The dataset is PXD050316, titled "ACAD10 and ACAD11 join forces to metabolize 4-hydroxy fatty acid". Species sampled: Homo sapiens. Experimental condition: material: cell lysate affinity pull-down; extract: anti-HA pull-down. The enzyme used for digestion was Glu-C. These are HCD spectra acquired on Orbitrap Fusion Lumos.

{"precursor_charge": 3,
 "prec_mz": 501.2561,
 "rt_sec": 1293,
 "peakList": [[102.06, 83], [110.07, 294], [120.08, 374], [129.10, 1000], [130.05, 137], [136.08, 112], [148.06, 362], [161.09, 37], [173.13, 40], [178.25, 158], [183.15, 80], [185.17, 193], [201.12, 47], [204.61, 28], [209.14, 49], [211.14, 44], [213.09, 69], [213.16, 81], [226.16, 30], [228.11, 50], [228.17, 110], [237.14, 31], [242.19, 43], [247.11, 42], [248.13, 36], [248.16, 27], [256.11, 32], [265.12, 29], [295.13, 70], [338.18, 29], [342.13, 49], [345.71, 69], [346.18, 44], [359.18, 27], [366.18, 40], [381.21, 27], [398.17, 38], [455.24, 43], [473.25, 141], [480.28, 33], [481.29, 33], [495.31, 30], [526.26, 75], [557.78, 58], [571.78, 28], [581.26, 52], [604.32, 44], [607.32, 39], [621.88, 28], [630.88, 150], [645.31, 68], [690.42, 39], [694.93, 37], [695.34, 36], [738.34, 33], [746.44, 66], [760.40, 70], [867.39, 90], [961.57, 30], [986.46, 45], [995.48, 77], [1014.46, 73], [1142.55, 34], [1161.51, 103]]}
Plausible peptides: {"IVKPNGEKPDEFE": 0.85}
Modifications: none; Precursor error: +0.3 ppm; Share of listed intensity explained: 32%; Bond coverage: 4 of 12; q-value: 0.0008; Protein match: Small ribosomal subunit protein eS7 (RPS7, P62081); Precursor neutral mass: 1500.746 Da; Peptide ends: one end was not made by the enzyme
Peak annotations: 102.06 [Imm-E], 120.08 [Imm-F], 130.05 [y1-H2O], 148.06 [y1], 185.17 [a2], 211.14 [b4-NH3(2+)], 213.16 [b2], 295.13 [y2], 342.13 [internal-PDE], 398.17 [internal-PNGE], 526.26 [internal-PNGEK], 581.26 [y10(2+)], 604.32 [b11(2+)], 645.31 [y11(2+)], 1161.51 [y10]